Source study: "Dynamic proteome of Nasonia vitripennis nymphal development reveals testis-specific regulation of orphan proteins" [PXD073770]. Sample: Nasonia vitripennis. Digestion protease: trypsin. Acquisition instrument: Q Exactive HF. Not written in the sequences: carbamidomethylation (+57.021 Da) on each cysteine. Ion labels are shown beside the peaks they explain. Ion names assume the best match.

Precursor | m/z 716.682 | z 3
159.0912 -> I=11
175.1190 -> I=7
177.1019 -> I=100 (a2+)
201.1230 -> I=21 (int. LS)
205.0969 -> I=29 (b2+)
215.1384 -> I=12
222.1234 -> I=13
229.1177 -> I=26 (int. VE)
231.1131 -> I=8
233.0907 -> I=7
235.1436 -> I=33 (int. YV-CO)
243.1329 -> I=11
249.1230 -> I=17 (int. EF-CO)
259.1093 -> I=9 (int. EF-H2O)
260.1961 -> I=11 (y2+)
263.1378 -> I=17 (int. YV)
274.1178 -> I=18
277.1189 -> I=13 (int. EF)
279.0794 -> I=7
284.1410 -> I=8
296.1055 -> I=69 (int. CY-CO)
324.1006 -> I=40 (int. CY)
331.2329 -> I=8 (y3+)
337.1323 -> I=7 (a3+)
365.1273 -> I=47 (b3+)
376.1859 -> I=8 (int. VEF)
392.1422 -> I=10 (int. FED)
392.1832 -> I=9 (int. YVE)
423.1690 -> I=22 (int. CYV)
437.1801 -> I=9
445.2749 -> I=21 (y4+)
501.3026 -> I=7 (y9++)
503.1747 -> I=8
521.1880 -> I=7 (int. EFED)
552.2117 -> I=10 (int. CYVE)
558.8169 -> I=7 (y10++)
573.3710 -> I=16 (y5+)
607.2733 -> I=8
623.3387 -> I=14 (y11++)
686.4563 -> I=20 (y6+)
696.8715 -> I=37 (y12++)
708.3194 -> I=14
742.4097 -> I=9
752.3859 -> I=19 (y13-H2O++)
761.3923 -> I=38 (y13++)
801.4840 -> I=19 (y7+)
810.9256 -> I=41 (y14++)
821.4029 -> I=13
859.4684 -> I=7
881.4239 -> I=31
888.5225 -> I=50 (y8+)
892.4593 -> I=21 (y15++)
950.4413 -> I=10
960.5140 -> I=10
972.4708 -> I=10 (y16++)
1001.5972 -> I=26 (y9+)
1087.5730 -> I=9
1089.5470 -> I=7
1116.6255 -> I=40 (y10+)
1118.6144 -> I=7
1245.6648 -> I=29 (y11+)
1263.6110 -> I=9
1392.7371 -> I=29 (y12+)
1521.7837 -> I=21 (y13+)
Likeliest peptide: GFCYVEFEDLSDLKNAIK
Match confidence: 0.99
Could also be: none found
Mods: only the fixed ones
Cleavages seen: 15 of 17
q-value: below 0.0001
Source protein: Eukaryotic translation initiation factor 4H (100114300, A0A7M7HDG2)
Location: 69-86
Stretches of unproven order: G1-F2, I17-K18